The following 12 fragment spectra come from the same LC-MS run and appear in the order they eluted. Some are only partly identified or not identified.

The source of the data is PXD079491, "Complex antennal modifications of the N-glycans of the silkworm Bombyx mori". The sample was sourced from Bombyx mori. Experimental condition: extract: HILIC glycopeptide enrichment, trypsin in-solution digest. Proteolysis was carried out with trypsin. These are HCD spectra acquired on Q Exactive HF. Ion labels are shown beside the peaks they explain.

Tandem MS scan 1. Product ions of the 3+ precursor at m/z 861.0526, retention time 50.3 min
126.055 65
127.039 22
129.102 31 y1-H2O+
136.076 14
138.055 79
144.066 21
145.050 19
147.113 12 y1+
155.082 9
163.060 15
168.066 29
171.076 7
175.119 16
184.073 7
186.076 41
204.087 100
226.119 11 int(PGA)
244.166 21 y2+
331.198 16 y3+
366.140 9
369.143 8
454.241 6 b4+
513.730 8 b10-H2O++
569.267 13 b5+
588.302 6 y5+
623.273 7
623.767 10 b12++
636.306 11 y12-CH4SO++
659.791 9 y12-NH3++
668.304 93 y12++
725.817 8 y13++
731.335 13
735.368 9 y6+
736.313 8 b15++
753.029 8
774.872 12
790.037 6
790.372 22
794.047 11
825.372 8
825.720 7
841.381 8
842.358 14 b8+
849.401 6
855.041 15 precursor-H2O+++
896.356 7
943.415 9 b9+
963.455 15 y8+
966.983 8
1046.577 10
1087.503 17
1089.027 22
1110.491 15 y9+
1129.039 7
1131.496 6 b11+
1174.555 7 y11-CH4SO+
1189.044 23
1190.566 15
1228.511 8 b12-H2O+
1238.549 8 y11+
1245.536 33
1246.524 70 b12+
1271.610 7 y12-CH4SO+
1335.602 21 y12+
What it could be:
1. RPAEN(+0.98)GTDTTSDPGAM(+15.99)NNFEQSPK, confident
Calculated monoisotopic mass: 2580.1034 Da
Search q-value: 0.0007

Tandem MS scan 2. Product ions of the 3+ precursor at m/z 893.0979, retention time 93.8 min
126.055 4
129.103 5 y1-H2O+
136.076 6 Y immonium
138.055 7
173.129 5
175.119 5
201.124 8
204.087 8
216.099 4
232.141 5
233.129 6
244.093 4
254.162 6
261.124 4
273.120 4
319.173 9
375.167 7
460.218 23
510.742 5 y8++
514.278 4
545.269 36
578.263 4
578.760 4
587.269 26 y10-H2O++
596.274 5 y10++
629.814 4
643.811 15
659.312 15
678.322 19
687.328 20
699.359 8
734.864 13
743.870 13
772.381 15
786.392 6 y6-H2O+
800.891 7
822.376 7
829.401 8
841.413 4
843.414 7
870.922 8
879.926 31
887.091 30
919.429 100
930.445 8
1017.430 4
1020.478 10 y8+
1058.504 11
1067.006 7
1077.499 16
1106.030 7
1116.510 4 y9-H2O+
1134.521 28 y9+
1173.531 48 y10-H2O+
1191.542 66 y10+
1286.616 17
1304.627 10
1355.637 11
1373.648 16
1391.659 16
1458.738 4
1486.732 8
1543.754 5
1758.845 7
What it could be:
1. LQDLTQN(+0.98)IYEKHGNESHVYEEK isolated at M+2, doubtful
2. LQ(+0.98)DLTQNIYEKHGNESHVYEEK isolated at M+2, doubtful
3. LQDLTQNIYEKHGNESHVYEEK isolated at M+3, doubtful
4. LQDLTQ(+0.98)NIYEKHGNESHVYEEK isolated at M+2, doubtful
The extra dalton could be deamidation or an isotope peak.

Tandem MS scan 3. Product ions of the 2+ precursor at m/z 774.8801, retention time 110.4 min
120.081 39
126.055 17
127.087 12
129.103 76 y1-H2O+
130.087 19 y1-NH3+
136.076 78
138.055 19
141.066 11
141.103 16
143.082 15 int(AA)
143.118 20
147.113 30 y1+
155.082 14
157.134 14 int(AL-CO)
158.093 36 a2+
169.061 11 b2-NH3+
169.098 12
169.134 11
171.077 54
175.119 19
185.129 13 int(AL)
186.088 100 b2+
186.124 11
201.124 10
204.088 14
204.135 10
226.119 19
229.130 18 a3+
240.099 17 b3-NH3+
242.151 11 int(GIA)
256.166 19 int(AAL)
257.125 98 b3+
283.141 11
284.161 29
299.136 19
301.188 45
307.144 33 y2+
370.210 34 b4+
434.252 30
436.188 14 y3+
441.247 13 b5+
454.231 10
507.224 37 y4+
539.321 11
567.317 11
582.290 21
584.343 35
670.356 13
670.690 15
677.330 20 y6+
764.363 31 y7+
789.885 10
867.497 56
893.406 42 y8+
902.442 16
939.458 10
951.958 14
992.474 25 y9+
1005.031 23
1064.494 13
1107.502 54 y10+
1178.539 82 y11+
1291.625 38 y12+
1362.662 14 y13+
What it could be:
1. NAALADVESGIAEC(+57.02)K isolated at M+1, confident
Calculated monoisotopic mass: 1546.7297 Da
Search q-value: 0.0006

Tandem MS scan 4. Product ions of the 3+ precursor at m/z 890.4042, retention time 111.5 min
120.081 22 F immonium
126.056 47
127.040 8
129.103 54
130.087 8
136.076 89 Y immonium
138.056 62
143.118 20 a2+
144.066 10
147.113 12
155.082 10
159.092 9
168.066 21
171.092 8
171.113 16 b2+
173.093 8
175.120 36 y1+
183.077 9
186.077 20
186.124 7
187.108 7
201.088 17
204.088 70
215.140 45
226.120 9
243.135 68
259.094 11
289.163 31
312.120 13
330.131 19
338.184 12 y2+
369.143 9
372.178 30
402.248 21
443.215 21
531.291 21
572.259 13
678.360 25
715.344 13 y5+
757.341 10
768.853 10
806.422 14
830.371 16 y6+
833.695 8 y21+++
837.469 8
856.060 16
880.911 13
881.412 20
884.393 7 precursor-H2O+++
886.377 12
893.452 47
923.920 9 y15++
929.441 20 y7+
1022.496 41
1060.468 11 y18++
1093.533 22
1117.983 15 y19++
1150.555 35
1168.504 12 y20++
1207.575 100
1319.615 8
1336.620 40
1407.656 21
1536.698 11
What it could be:
1. VAYTN(+0.98)GTDHSSTDDFKVDTFEYR, fairly confident
Calculated monoisotopic mass: 2668.1565 Da
Organism: Bombyx mori

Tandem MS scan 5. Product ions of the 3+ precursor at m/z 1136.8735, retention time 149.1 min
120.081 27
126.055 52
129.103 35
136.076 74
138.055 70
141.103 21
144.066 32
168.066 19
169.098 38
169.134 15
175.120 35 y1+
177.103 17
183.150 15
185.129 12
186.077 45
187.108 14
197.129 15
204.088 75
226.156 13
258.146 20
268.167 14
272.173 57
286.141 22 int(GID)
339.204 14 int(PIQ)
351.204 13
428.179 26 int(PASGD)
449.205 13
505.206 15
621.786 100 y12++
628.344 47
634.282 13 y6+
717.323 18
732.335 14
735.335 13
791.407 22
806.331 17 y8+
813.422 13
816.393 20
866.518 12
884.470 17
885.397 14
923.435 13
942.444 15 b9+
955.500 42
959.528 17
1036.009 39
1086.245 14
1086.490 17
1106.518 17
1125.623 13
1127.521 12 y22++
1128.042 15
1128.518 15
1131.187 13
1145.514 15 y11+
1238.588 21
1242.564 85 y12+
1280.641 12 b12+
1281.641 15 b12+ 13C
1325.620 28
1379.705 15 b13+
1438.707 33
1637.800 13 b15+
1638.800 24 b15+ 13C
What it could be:
1. LGLGIDEDEPIQVEEPASGDVPPLEGDADDASR isolated at M+3, fairly confident
Calculated monoisotopic mass: 3404.5743 Da
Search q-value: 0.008
Organism: Bombyx mori

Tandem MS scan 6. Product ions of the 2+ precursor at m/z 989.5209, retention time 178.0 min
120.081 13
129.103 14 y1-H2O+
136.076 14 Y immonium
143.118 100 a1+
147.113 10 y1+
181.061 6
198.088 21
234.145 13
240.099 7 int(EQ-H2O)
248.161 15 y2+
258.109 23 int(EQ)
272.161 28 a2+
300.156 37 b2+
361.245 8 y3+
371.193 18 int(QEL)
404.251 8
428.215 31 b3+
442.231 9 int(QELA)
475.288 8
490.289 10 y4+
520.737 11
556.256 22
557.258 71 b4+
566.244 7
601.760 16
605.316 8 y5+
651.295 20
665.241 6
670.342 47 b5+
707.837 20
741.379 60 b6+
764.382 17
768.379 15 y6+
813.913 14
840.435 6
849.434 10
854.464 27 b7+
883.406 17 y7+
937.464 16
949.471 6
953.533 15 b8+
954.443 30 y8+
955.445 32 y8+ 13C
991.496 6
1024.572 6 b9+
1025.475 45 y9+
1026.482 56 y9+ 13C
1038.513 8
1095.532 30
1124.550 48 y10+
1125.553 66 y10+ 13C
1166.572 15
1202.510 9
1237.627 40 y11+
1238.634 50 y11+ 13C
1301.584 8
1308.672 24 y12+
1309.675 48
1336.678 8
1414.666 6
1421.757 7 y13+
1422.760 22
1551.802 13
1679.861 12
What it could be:
1. (+57.02)-IEQELAIVAADYDEITK, leaning

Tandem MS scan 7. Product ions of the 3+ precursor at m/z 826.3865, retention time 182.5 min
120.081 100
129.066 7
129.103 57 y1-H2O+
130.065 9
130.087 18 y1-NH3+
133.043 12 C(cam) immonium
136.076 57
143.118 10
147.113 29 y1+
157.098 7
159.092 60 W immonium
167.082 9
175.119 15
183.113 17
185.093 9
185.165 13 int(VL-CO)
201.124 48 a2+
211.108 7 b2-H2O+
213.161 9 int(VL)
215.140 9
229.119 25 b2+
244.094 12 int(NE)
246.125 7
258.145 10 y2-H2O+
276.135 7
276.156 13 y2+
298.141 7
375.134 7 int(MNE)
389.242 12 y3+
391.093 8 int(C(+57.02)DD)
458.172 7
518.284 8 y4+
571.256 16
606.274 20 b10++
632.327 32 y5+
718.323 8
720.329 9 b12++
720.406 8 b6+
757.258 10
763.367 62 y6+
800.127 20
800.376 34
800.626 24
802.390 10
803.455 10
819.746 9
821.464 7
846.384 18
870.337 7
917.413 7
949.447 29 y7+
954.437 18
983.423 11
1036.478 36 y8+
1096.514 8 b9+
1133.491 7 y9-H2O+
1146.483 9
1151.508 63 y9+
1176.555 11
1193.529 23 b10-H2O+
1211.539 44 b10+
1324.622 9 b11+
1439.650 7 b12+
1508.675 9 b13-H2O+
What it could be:
1. EVLLHQTC(+57.02)DDIDSWMNELEK isolated at M+2, confident
Calculated monoisotopic mass: 2474.1094 Da
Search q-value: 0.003

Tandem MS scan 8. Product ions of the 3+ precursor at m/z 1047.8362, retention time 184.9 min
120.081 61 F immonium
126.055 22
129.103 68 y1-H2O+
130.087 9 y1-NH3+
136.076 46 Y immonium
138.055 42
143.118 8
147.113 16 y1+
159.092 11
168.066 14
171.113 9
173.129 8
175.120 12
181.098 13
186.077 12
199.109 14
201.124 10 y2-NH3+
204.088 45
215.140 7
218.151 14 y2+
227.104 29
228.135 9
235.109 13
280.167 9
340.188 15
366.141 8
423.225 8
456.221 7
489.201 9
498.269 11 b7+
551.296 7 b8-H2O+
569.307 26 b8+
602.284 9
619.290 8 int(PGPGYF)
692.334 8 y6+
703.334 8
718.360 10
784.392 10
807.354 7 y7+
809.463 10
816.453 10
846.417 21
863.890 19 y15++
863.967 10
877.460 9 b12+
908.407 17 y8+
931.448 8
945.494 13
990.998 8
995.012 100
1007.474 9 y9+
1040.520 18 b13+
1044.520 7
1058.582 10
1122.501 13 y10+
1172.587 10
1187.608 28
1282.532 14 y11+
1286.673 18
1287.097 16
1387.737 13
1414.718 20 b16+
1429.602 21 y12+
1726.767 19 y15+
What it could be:
1. LAAGGGAAPGPGYFVQPTVFC(+57.02)DVTDDMDIAK isolated at M+1, fairly confident
Calculated monoisotopic mass: 3139.4631 Da
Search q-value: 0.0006
Organism: Bombyx mori

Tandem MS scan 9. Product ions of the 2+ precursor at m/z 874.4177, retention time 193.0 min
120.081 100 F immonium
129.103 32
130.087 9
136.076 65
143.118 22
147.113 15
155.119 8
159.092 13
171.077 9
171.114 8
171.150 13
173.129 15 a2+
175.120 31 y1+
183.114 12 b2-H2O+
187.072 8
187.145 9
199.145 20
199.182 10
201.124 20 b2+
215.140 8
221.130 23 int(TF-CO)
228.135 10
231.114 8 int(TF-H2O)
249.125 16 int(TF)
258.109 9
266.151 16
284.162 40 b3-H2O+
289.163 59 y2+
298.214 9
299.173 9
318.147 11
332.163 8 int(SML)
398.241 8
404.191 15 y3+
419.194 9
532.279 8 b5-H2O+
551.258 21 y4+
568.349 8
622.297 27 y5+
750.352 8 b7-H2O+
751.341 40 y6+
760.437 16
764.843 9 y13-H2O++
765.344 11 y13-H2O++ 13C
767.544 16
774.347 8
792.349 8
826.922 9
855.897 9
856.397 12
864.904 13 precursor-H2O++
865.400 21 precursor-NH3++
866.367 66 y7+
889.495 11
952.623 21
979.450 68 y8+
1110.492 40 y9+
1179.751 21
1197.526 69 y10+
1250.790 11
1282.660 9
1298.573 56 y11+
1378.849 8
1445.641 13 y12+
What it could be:
1. LSTFTSMLDEAFDNR isolated at M+1, confident
Calculated monoisotopic mass: 1745.7931 Da
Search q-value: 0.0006

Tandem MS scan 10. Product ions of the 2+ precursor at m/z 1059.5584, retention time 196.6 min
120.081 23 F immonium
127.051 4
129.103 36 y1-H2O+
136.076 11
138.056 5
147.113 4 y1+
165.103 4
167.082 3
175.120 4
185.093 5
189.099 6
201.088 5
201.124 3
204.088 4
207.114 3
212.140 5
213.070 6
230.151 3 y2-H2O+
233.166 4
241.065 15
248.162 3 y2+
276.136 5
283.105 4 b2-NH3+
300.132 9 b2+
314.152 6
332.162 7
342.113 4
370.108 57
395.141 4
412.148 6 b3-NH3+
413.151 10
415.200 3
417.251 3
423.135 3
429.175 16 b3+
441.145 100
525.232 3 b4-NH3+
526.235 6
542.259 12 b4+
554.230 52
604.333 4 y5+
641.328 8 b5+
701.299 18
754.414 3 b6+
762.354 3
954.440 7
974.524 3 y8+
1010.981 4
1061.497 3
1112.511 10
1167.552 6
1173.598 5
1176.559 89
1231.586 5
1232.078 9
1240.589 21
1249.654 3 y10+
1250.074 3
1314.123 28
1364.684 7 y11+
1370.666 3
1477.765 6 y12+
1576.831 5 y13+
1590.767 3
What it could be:
1. (+57.02)-NQEIVIDFQEQIDQLTK, leaning

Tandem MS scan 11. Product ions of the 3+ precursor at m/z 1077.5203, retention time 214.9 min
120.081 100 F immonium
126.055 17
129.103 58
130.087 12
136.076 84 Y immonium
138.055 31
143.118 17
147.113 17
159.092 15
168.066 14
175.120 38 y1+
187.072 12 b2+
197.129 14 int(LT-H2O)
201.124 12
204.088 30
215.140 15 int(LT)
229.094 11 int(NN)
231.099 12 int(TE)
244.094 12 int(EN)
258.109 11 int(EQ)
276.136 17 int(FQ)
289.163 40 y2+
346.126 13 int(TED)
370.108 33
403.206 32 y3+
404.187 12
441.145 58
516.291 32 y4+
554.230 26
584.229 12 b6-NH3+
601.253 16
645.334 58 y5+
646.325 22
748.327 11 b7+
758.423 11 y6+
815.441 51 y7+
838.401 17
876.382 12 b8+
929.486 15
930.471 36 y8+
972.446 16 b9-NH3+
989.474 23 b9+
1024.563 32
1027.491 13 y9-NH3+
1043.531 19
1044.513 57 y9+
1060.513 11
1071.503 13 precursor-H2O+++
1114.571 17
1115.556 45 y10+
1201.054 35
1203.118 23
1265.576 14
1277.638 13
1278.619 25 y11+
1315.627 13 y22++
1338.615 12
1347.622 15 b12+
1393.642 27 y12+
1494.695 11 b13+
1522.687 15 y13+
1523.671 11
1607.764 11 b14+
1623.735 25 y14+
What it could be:
1. GENNSVFQLTEQFLTEDYANN(+0.98)GIELNNR, fairly confident
Calculated monoisotopic mass: 3229.4800 Da
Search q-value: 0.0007

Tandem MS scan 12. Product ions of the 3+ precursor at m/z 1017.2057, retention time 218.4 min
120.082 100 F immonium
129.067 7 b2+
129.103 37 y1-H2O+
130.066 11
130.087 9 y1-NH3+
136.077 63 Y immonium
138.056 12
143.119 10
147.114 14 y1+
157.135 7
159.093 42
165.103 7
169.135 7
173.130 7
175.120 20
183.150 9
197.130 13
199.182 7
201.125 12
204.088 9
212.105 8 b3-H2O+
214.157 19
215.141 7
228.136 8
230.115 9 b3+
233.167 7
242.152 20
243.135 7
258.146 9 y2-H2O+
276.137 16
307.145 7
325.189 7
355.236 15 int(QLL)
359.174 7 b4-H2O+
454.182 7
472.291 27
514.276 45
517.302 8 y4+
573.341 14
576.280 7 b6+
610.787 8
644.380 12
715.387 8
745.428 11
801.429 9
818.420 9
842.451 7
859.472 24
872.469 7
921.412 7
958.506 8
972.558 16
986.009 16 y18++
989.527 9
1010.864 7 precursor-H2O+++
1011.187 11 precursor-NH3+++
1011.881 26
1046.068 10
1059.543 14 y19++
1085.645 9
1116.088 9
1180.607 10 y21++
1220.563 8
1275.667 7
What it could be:
1. AGTFQALELFGQQLLQGGHYASVDIQEK isolated at M+1, fairly confident
Calculated monoisotopic mass: 3047.5352 Da
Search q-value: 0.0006